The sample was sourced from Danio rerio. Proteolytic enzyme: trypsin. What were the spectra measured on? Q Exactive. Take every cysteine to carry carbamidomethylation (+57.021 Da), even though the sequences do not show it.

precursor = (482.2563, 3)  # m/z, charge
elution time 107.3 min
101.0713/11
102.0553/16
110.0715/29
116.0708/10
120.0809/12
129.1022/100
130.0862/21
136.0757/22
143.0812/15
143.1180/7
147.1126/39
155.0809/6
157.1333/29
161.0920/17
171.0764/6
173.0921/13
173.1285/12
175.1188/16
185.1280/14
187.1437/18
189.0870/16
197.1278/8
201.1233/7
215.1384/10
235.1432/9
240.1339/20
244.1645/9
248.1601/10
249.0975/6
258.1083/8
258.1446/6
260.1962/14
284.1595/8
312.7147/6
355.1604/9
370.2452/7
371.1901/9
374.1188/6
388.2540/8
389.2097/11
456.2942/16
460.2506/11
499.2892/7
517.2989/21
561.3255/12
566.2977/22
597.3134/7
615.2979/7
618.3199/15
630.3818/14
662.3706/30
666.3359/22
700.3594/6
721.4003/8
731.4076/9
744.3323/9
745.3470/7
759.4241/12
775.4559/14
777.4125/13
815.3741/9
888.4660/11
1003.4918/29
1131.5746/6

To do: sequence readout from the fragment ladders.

The precursor ion at m/z 482.2563 carries charge 3+, so its neutral mass is 1443.747 Da.

y ions, from the C-terminus, starting at water plus a proton (19.018):
y1 147.1126: +128.0948 = K
y2 260.1962: +113.0836 = L/I
y3 388.2540: +128.0578 = Q
y4 517.2989: +129.0449 = E
y5 630.3818: +113.0829 = L/I
y6 759.4241: +129.0423 = E
y7 888.4660: +129.0419 = E
y8 1003.4918: +115.0258 = D
Final y -> MH+: 441.26 = a stretch of undetermined residues

b series, reading in from the N-terminus, initial value a proton (1.007):
b2 185.1280: +184.1207 = maybe A + L/I; order not shown
b ion 815.3741: +630.2461 = a stretch of undetermined residues

The complement of y 1003.4918 lies 257.14 from b 185.1280: maybe E + K, or R + T; order not shown

So far the sequence reads <gap 184.1207><gap 257.14>DEELEQLK, with masses in place of the unread parts. Mass does not tell L from I, so L stands for either.

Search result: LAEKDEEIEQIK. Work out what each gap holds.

- LA: calculated 184.121, observed 184.1207
- EK: calculated 257.138, observed 257.14
The peptide's calculated mass is 1443.746 Da.

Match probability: 0.99
Annotation: imm(Q) 101.07, imm(E) 102.06, y1-H2O 129.10, y1-NH3 130.09, y1 147.11, a2 157.13, b2 185.13, y2 260.20, y3-H2O 370.25, int(IEQ) 371.19, int(DEE) 374.12, y3 388.25, y4-H2O 499.29, y4 517.30, y9^2+ 566.30, y5 630.38, y11^2+ 666.34, y6 759.42, b7 815.37, y7 888.47, y8 1003.49